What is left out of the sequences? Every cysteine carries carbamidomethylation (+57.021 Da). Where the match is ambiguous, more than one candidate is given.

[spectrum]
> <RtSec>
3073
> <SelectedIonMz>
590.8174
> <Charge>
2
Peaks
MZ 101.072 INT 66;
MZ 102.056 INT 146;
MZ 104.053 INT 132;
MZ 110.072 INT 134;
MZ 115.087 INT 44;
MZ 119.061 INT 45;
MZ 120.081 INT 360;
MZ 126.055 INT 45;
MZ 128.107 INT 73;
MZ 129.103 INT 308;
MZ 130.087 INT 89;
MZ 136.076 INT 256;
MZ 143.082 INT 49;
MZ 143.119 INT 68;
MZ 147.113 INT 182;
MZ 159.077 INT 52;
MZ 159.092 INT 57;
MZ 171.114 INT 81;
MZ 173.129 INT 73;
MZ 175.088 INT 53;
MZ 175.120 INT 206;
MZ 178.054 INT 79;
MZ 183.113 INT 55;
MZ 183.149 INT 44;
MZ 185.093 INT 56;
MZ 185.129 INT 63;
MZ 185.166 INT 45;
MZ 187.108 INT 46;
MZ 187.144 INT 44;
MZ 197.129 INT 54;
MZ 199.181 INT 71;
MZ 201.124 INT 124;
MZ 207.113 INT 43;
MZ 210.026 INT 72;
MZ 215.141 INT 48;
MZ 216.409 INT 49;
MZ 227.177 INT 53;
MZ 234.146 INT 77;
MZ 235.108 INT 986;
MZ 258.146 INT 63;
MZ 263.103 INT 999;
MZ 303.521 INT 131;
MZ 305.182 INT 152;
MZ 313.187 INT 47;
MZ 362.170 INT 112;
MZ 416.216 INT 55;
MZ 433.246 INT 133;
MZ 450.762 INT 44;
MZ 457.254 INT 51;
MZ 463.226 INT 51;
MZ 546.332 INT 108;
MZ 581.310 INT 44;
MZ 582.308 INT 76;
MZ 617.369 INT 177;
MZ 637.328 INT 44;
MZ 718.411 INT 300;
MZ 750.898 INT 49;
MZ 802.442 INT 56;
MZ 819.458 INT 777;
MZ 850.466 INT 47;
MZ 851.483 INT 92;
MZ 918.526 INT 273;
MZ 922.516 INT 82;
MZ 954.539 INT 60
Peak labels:
- imm. Q, 101.072
- imm. F, 120.081
- y1-H2O+, 129.103
- y1-NH3+, 130.087
- y1+, 147.113
- int. AS, 159.077
- int. VT-CO, 173.129
- int. VT-H2O, 183.113
- int. AL, 185.129
- int. VT, 201.124
- y2+, 234.146
- a2+, 235.108
- b2+, 263.103
- y3+, 305.182
- int. ALQ, 313.187
- b3+, 362.170
- y4-NH3+, 416.216
- y4+, 433.246
- y9-H2O++, 450.762
- b4+, 463.226
- y5+, 546.332
- precursor-NH3++, 582.308
- y6+, 617.369
- y7+, 718.411
- y8-NH3+, 802.442
- y8+, 819.458
- y9+, 918.526
Candidate: DFVTTALQASK
Probability correct: 0.99
Modified residues: none | Theoretical neutral mass: 1179.6136 Da | Precursor mass error: +5.7 ppm | Observed mass: 1179.620 Da | Order taken from the database: D1-F2

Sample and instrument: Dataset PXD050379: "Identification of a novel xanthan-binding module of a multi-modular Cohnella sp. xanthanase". Origin (species): Cohnella sp. Sample conditions: strain: 56 VKM B-36720; genome: JAZDQE000000000; material: culture supernatant (secretome); extract: in-gel tryptic digest. The protease used was trypsin. Instrument used: Q Exactive HF. Fragmentation used: HCD.